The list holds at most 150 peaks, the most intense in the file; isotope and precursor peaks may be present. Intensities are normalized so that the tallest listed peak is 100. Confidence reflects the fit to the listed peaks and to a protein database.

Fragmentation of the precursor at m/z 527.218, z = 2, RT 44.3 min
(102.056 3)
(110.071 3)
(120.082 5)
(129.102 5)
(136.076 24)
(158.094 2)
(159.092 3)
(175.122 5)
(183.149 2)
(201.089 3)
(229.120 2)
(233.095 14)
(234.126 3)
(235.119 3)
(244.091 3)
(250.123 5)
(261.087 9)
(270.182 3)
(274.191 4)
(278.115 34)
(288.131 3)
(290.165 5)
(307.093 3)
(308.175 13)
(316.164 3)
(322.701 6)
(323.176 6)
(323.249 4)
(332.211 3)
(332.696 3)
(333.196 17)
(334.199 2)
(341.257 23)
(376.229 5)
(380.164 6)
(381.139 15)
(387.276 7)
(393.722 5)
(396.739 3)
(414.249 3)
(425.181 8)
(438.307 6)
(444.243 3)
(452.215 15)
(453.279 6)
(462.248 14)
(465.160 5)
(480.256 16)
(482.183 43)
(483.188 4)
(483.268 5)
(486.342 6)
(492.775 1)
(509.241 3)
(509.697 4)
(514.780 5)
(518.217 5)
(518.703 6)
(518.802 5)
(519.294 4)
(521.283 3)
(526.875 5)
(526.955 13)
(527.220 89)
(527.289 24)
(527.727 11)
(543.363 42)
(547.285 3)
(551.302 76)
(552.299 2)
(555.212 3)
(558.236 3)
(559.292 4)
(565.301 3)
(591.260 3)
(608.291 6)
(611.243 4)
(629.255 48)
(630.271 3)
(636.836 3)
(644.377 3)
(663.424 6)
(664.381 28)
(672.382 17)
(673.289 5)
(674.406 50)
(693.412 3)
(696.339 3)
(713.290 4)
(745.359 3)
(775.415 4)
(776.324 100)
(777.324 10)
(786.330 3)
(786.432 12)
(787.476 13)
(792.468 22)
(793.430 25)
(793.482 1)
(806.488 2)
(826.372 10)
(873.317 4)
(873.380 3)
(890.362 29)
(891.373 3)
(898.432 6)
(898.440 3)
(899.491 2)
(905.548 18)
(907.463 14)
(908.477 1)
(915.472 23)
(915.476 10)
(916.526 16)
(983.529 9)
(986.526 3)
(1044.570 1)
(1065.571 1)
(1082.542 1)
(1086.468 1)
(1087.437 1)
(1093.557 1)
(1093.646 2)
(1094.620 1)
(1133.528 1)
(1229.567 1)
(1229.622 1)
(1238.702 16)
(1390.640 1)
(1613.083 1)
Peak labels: 175.122 y1; 381.139 y3; 482.183 y4; 629.255 y5; 776.324 y6; 890.362 y7; 278.115 b2; 425.181 b3; 673.289 b5; 158.094 y1-NH3; 307.093 y2-NH3; 465.160 y4-NH3; 611.243 y5-H2O; 380.164 y6-NH3 2+; 873.317 y7-NH3; 261.087 b2-NH3; 555.212 b4-NH3; 713.290 b6-NH3; 250.123 a2; 518.217 parent-H2O 2+; 518.703 parent-NH3 2+; 527.220 parent 2+; 120.082 imm. F; 136.076 imm. Y; 483.188 y4 isotope; 527.727 parent 2+ isotope; 777.324 y6 isotope; 891.373 y7 isotope
Match: YNFFTGC(mmts)R
Confidence: 99%
Alternatives: nothing close
Modified residues: methylthio (MMTS) blocking on C7; Molecular formula: C47H64N12O12S2; Monoisotopic mass: 1052.4208 Da; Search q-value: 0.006

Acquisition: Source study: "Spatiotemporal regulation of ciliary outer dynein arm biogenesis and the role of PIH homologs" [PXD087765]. organism=Trypanosoma brucei. Recorded for this sample: genotype: PIH1D1 RNAi knockdown. The enzyme used for digestion was trypsin. Data were collected on TripleTOF 5600.